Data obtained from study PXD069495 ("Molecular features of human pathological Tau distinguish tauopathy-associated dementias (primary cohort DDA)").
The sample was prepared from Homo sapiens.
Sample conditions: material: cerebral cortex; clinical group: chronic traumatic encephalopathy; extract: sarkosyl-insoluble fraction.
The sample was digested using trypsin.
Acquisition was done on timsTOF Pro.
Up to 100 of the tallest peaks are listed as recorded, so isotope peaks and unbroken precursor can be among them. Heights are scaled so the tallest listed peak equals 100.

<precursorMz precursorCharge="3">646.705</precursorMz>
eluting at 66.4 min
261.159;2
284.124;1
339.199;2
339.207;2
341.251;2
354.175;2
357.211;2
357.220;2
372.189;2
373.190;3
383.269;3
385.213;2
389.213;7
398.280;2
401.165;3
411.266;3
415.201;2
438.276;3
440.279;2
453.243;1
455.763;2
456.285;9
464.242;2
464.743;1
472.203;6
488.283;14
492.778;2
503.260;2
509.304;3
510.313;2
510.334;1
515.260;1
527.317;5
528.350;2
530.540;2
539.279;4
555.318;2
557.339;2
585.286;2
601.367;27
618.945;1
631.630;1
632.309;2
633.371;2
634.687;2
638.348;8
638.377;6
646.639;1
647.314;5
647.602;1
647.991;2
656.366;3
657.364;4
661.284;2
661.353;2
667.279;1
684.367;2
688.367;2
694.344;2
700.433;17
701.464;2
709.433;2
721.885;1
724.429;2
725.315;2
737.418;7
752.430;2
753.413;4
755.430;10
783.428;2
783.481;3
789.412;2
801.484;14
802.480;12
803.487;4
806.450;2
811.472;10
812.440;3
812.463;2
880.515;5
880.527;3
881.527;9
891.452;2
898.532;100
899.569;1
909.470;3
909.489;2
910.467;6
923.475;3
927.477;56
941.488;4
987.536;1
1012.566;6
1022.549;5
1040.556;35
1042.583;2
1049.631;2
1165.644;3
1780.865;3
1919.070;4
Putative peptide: EKVVAEVGDIPTVLVQNK
P(correct): 99%
Formula: C86H148N22O28
Monoisotopic mass: 1937.0833 Da
Explained intensity: 67%
Bond coverage: 14 of 17
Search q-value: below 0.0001
Protein: Ras-related protein Rab-23 (RAB23, Q9ULC3)
Residues: 105-122
Protein's organism: Homo sapiens
Neutral mass: 1937.093 Da
Order not shown by the fragments: E1-V3, N17-K18
Fragment assignments: {"261.159": "y2", "389.213": "y3", "488.283": "y4", "601.367": "y5", "700.433": "y6", "801.484": "y7", "898.532": "y8", "357.211": "b3", "456.285": "b4", "527.317": "b5", "656.366": "b6", "755.430": "b7", "812.440": "b8", "927.477": "b9", "464.242": "b9++", "1040.556": "b10", "372.189": "y3-NH3", "783.481": "y7-H2O", "880.527": "y8-H2O", "555.318": "y10-NH3++", "1165.644": "y11-H2O", "339.199": "b3-H2O", "438.276": "b4-H2O", "509.304": "b5-H2O", "638.348": "b6-H2O", "737.418": "b7-H2O", "909.470": "b9-H2O", "910.467": "b9-NH3", "1022.549": "b10-H2O", "1012.566": "a10", "401.165": "internal EVGD", "464.743": "b9++ 13C"}